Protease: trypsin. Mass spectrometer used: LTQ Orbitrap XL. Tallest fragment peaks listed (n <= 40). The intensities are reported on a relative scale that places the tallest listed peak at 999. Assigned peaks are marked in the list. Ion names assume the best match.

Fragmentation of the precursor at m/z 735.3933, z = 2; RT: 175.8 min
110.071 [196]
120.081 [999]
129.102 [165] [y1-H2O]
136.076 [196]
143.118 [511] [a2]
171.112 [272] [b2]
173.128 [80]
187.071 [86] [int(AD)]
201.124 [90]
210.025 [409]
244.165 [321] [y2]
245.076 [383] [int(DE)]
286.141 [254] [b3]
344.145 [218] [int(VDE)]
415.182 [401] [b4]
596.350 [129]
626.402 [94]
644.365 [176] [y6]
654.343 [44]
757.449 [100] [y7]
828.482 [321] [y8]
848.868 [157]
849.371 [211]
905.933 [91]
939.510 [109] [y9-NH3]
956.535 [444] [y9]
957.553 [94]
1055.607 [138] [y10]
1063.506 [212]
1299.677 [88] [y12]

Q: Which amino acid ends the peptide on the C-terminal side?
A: The residue is lysine (K).

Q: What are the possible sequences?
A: AVDEVQALTADLPK
Estimated confidence: 99%

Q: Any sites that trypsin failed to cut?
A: It has none.